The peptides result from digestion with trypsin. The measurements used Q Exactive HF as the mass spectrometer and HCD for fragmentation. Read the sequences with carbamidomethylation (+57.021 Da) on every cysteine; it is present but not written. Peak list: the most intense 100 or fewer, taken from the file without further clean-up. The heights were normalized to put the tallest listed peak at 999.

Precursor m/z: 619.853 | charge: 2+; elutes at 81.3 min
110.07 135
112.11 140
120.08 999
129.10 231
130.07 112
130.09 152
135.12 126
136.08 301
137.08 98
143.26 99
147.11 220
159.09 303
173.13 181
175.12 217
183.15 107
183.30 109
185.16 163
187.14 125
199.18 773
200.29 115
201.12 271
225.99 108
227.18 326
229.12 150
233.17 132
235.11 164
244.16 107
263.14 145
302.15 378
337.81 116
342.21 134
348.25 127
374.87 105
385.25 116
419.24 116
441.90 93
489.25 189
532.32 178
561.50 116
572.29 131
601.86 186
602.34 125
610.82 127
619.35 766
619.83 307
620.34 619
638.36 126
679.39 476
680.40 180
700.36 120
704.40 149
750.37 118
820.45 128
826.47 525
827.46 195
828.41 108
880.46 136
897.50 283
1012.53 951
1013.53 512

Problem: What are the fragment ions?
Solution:
ion	m/z
y2 +PF	263.14
y3 +R	419.24
y4 +I	532.32
y5 +F	679.39
y6 +F	826.47
y7 +A	897.50
y8 +D	1012.53
b2 +LL	227.18
b3 +D	342.21
b7	820.45
y7-17	880.46
a2	199.18
internal LD-28	201.12
internal LD	229.12
imm(F)	120.08
y5 13C	680.40
y8 13C	1013.53

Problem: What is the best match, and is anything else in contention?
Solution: LLDAFFIRPF - 0.99

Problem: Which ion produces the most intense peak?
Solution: You are looking at imm(F) at m/z 120.08, which corresponds to the immonium ion of phenylalanine.

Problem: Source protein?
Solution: HECT-type E3 ubiquitin transferase (F2P81_004562, A0A6A4TDE9), residues 2074 to 2083 (not unique: other genes encoding it, 2).

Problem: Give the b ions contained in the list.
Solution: b2, b3 and b7.